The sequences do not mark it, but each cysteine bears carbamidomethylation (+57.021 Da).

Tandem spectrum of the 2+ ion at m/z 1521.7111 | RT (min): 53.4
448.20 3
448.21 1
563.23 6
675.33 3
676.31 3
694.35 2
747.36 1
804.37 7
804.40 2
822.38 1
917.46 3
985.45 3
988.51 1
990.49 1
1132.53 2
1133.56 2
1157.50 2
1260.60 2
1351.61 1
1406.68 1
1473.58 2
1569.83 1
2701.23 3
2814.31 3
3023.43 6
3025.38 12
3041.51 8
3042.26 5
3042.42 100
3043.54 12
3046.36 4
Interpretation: DLLSTYEYDGDNSPVIQGSALGALN(deam)GDEK, very high, 98%
Calculated mass: 3041.3989 Da
Error: +2.9 ppm
Neutral mass: 3041.408 Da
Labelled peaks:
448.20 3 y4
448.21 1 unassigned
563.23 6 y5
675.33 3 b6-H2O
676.31 3 y6
694.35 2 unassigned
747.36 1 y7
804.37 7 y8
804.40 2 unassigned
822.38 1 b7
917.46 3 y9
985.45 3 b8
988.51 1 y10
990.49 1 unassigned
1132.53 2 y12
1133.56 2 unassigned
1157.50 2 b10
1260.60 2 y13
1351.61 1 unassigned
1406.68 1 unassigned
1473.58 2 b13
1569.83 1 y16
2701.23 3 y26
2814.31 3 y27
3023.43 6 unassigned
3025.38 12 unassigned
3041.51 8 unassigned
3042.26 5 unassigned
3042.42 100 parent
3043.54 12 unassigned
3046.36 4 unassigned

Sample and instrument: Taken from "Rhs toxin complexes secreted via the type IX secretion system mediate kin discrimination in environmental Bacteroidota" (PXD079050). The sample was sourced from Chryseobacterium nematophagum. Peptides were generated by digestion with trypsin. MS instrument: timsTOF HT.